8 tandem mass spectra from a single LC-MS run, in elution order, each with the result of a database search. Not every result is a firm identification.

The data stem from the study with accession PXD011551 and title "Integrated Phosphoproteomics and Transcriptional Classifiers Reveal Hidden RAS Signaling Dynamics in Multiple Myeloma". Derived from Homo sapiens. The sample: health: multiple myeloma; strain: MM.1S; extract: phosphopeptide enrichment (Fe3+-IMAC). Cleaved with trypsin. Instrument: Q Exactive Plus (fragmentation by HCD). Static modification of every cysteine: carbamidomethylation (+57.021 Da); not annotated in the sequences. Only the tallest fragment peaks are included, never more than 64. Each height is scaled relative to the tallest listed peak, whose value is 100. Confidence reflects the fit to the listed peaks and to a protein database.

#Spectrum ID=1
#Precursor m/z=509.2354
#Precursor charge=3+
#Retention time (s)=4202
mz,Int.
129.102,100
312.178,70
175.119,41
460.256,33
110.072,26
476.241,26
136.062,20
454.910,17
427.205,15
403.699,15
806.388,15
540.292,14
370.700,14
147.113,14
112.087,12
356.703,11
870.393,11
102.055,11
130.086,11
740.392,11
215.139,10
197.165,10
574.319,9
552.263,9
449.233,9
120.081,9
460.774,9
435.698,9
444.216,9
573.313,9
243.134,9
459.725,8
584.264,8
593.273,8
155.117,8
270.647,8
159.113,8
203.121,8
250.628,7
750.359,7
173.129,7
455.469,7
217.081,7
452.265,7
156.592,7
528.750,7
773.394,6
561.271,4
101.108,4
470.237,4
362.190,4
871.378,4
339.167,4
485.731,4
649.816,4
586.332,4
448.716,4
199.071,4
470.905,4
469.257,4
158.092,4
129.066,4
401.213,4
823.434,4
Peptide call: KLESVGS[Phospho]GM[Oxidation]LDHR selected as M+1 - 95%
Order not shown by the fragments: K1-M9
Annotation: 312.18: y_2; 175.12: y_1; 110.07: immonium H; 476.24: parent-H3PO4+++; 427.21: y_3; 540.29: y_4; 370.70: b_8-H3PO4++; 112.09: immonium R-NH3; 870.39: y_8-H3PO4; 102.06: immonium E; 740.39: b_8-H3PO4; 435.70: y_8-H3PO4++; 444.22: b_9-H3PO4++; 593.27: y_11-H3PO4++; 270.65: y_4++; 156.59: y_2++; 528.75: y_10-H3PO4++; 101.11: a_1; 649.82: y_12-H3PO4++; 158.09: y_1-NH3

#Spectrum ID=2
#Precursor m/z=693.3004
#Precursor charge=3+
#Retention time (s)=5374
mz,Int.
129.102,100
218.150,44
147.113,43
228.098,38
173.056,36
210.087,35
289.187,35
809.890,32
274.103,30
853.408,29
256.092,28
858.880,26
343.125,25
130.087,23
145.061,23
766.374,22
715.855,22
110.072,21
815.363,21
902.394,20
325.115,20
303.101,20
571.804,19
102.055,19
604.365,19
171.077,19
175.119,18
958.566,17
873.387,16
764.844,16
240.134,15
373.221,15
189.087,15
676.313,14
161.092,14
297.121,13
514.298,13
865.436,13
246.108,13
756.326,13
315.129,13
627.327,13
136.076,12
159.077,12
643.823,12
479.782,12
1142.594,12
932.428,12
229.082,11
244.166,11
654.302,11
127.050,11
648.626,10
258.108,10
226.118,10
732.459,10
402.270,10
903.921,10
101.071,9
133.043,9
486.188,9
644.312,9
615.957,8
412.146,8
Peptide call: N[Deamidated]GTSSTCQDS[Phospho]PEKTTLAAK selected as M+1 - 90%
Order not shown by the fragments: N1-G2, C7-S10, P11-E12
Annotation: 129.10: y_1-H2O; 218.15: y_2; 147.11: y_1; 173.06: b_2; 289.19: y_3; 809.89: y_15-H3PO4++; 274.10: b_3; 853.41: y_16-H3PO4++; 256.09: b_3-H2O; 858.88: y_15++; 343.13: b_4-H2O; 130.09: y_1-NH3; 145.06: a_2; 766.37: y_14-H3PO4++; 715.86: y_13-H3PO4++; 815.36: y_14++; 902.39: y_16++; 571.80: y_11-H3PO4++; 102.06: immonium E; 604.37: y_6; 171.08: internal TS-H2O; 764.84: y_13++; 189.09: internal TS; 676.31: y_12-NH3++; 161.09: internal TS-CO; 246.11: a_3; 756.33: y_13-NH3++; 159.08: internal GT; 479.78: y_9++; 732.46: y_7; 402.27: y_4; 101.07: immonium Q; 133.04: immonium C(cam)

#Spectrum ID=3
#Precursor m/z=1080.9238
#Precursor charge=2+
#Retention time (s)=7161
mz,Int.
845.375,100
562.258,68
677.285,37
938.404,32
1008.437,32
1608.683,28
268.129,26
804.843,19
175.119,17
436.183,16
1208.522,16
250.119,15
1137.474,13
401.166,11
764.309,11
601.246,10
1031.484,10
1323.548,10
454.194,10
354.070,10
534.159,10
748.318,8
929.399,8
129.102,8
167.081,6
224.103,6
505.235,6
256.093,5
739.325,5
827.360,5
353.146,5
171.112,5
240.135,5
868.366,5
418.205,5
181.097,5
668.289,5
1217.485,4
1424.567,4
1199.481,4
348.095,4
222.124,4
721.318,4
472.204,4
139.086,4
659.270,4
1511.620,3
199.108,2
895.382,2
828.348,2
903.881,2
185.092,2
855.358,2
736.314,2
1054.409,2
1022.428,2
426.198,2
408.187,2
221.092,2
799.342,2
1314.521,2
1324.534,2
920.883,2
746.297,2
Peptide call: DASPTPS[Phospho]TDAEYPAN[Deamidated]GSGADR selected as M+1 - 90%
Order not shown by the fragments: D1-T5, P6-T8, G18-D20
Annotation: 845.38: y_9; 562.26: y_6; 677.29: y_7; 938.40: y_19-H3PO4++; 1008.44: y_10; 175.12: y_1; 1208.52: y_12; 1137.47: y_11; 1323.55: y_13; 454.19: b_5-H2O; 748.32: y_8; 167.08: internal SP-H2O; 505.24: y_5; 256.09: b_3-H2O; 739.33: b_8-H3PO4; 827.36: y_9-H2O; 353.15: b_4-H2O; 171.11: internal PT-CO; 418.21: y_4; 181.10: internal PT-H2O; 1217.49: b_12-H3PO4; 472.20: b_5; 659.27: y_7-H2O; 199.11: internal PT; 828.35: y_9-NH3; 185.09: internal SP

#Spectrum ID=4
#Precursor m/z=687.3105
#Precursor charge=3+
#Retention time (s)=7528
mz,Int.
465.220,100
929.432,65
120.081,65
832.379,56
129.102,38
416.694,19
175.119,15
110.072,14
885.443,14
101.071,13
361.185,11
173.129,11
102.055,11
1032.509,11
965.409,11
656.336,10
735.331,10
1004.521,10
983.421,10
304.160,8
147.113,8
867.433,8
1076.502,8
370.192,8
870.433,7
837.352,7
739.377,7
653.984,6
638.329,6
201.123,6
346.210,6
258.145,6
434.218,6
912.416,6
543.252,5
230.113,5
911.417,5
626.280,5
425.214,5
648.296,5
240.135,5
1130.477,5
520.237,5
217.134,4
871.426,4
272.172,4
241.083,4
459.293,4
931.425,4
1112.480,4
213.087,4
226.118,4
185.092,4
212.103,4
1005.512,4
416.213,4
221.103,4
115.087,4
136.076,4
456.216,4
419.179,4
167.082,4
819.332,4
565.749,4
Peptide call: ERTSS[Phospho]LTQFPPSQSEER selected as M+1 - 45%; alternatively ERTS[Phospho]SLTQFPPSQSEER selected as M+1 - 35%; alternatively ERT[Phospho]SSLTQFPPSQSEER selected as M+1 - 15%
The doubt is over which residue is modified.
Annotation, taking the likeliest candidate: 465.22: y_8++; 929.43: y_8; 120.08: immonium F; 832.38: y_7; 416.69: y_7++; 175.12: y_1; 885.44: b_8-H3PO4; 101.07: immonium Q; 102.06: a_1; 1032.51: b_9-H3PO4; 965.41: b_8-H2O; 656.34: b_6-H3PO4; 735.33: y_6; 983.42: b_8; 304.16: y_2; 1076.50: y_9; 837.35: b_7-H2O; 912.42: y_8-H2O isotope; 543.25: b_5-H3PO4; 230.11: internal TQ; 911.42: y_8-H2O; 626.28: internal PPSQSE; 648.30: y_5; 520.24: y_4; 1112.48: b_9-H2O; 185.09: internal PS; 212.10: internal TQ-H2O; 456.22: b_4-H2O; 419.18: b_7-H2O++; 167.08: internal PS-H2O; 565.75: b_9++

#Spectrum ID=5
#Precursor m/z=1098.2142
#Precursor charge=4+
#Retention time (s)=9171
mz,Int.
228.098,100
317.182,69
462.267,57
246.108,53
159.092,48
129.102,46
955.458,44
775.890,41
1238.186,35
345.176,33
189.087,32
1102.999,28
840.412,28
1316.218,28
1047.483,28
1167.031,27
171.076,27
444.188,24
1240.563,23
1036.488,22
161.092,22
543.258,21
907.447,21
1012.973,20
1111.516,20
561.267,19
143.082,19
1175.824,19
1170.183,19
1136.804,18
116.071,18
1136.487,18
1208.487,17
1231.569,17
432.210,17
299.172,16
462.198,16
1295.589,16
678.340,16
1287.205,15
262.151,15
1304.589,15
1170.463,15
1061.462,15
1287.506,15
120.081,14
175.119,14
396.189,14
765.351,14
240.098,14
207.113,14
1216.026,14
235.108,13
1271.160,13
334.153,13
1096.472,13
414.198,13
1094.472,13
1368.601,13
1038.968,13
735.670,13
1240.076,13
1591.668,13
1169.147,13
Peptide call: STGVSFWTQDSDENEQEQQS[Phospho]DTEEGSNKKETQTDSISR selected as M+2 - 70%; alternatively STGVSFWTQDSDEN[Deamidated]EQEQQS[Phospho]DTEEGSNKKETQTDSISR selected as M+1 - 10%; alternatively STGVSFWTQDSDENEQ[Deamidated]EQQS[Phospho]DTEEGSNKKETQTDSISR selected as M+1 - 5%; alternatively STGVSFWTQDSDENEQEQ[Deamidated]QS[Phospho]DTEEGSNKKETQTDSISR selected as M+1 - 5%
The 1 Da shift has two readings: isotope or deamidation.
Annotation, taking the likeliest candidate: 228.10: b_3-H2O; 317.18: a_4; 462.27: y_4; 246.11: b_3; 159.09: immonium W; 955.46: y_17++; 775.89: y_14++; 345.18: b_4; 189.09: b_2; 840.41: y_15++; 1047.48: y_19-H3PO4++; 171.08: b_2-H2O; 1036.49: y_9; 161.09: a_2; 907.45: y_8; 1012.97: y_18++; 1111.52: y_20-H3PO4++; 561.27: b_6-H2O; 1208.49: y_31+++; 432.21: b_5; 678.34: y_6; 262.15: y_2; 120.08: immonium F; 175.12: y_1; 765.35: b_7; 207.11: internal SF-CO; 235.11: internal SF; 334.15: internal FW; 1096.47: y_19++; 414.20: b_5-H2O; 1368.60: y_24-H3PO4++

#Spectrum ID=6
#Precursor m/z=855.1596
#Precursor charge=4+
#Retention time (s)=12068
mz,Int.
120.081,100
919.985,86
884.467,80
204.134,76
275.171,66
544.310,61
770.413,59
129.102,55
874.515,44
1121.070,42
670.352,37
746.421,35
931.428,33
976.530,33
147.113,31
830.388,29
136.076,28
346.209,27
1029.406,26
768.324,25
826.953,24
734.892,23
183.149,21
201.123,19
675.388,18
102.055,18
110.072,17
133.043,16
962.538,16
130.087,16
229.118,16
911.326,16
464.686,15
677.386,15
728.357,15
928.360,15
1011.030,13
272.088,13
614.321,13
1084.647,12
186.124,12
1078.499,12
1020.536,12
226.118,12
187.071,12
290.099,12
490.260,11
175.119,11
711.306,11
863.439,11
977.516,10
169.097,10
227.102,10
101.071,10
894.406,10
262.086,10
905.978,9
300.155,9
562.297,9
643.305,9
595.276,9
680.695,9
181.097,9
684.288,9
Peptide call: YRELLAKPIGPDDAIDALSSDFTCGS[Phospho]PTAAGK selected as M+1 - 99%
Order not shown by the fragments: Y1-L4, P8-I9, G10-D12, S19-D21, P27-T28
Annotation: 120.08: immonium F; 919.99: b_17++; 884.47: b_16++; 204.13: y_2; 275.17: y_3; 544.31: y_6; 770.41: b_14++; 129.10: y_1-H2O; 874.52: b_7; 1121.07: b_21++; 670.35: y_8-H3PO4; 746.42: b_6; 931.43: y_10-H3PO4; 976.53: b_18++; 147.11: y_1; 830.39: y_9-H3PO4; 136.08: immonium Y; 346.21: y_4; 1029.41: y_10; 768.32: y_8; 826.95: b_15++; 734.89: b_13++; 201.12: internal LS; 675.39: b_5; 102.06: immonium E; 133.04: immonium C(cam); 130.09: y_1-NH3; 229.12: internal ID; 911.33: y_9-NH3; 464.69: y_9++; 677.39: b_12++; 928.36: y_9; 1011.03: b_19-H2O++; 272.09: internal SSD-H2O; 1084.65: b_9; 186.12: y_2-H2O; 1078.50: y_11-H3PO4; 187.07: internal DA; 290.10: internal SSD; 490.26: b_13+++; 711.31: y_7; 262.09: internal TC; 300.16: internal DAI; 562.30: b_4; 595.28: internal PIGPDD

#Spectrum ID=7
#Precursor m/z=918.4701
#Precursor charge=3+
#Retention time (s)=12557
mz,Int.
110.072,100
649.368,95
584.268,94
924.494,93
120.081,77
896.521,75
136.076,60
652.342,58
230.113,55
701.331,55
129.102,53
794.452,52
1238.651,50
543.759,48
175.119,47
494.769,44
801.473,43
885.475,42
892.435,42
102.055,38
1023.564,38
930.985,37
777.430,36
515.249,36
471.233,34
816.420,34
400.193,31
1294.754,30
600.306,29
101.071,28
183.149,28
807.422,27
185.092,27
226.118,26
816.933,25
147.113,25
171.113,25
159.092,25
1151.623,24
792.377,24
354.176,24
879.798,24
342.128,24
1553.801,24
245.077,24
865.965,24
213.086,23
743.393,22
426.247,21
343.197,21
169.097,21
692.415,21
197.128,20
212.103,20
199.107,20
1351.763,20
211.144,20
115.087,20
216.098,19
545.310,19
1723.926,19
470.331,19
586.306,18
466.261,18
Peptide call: RSSS[Phospho]APLIHGLSDLSQVFQPYTLR selected as M+1 - 45%; alternatively RSS[Phospho]SAPLIHGLSDLSQVFQPYTLR selected as M+1 - 25%; alternatively RS[Phospho]SSAPLIHGLSDLSQVFQPYTLR selected as M+1 - 25%
The doubt is over which residue is modified.
Annotation, taking the likeliest candidate: 110.07: immonium H; 649.37: y_5; 924.49: y_7; 120.08: immonium F; 136.08: immonium Y; 652.34: b_13-H3PO4++; 701.33: b_13++; 794.45: b_8-H3PO4; 1238.65: y_10; 543.76: b_10++; 175.12: y_1; 494.77: b_10-H3PO4++; 885.48: parent-H3PO4+++; 892.44: b_8; 1023.56: y_8; 930.99: y_16++; 777.43: y_6; 515.25: b_9++; 471.23: b_5-H3PO4; 400.19: b_4-H3PO4; 600.31: b_11++; 101.07: immonium Q; 183.15: internal PL-CO; 226.12: internal QP; 171.11: internal GL; 1151.62: y_9; 792.38: b_15-H2O++; 1553.80: y_13; 865.97: b_17-H3PO4++; 169.10: internal AP; 211.14: internal PL; 216.10: internal SQ; 466.26: b_9-H3PO4++

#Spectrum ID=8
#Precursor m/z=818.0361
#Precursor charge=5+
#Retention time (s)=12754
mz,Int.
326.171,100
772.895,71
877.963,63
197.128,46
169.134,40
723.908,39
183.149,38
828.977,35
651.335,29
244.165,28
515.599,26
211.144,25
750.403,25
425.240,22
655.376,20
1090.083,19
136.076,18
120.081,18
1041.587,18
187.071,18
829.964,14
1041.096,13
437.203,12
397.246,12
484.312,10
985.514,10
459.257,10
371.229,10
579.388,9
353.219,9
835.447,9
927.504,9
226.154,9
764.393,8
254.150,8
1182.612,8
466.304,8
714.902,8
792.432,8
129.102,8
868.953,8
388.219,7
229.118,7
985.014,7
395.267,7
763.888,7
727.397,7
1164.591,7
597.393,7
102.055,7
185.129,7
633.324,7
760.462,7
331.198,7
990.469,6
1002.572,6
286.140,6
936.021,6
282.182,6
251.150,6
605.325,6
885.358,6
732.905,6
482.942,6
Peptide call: LASVLLYSDYGIGEVPVEPLDVPLPSTIRPAS[Phospho]PVAGSPK selected as M+2 - 85%
Order not shown by the fragments: L1-A2, S3-V4, S8-G11, I12-V15, P16-E18, P19-L20, P23-L24, P25-R29, P30-S32, P33-V34, P38-K39
Annotation: 326.17: internal EVP; 772.90: y_15++; 877.96: y_17++; 197.13: internal VP; 169.13: internal VP-CO; 723.91: y_15-H3PO4++; 183.15: internal PL-CO; 828.98: y_17-H3PO4++; 651.34: internal PVEPLD; 244.17: y_2; 515.60: y_15+++; 211.14: internal PL; 425.24: internal EVPV; 655.38: y_7; 1090.08: y_21++; 136.08: immonium Y; 187.07: internal GE; 1041.10: y_21-H3PO4++; 484.31: b_5; 985.51: y_19++ isotope; 459.26: y_5; 371.23: b_4; 579.39: b_6-H2O; 353.22: b_4-H2O; 835.45: y_24+++; 927.50: y_18++; 226.15: y_2-H2O; 764.39: y_15-H2O++ isotope; 254.15: b_3-H2O; 1182.61: b_11; 466.30: b_5-H2O; 129.10: y_1-H2O; 868.95: y_17-H2O++; 388.22: y_4; 229.12: internal EV; 985.01: y_19++; 763.89: y_15-H2O++; 1164.59: b_11-H2O; 597.39: b_6; 102.06: immonium E; 185.13: b_2; 760.46: b_7; 331.20: y_3; 990.47: y_10; 286.14: internal GEV; 936.02: y_19-H3PO4++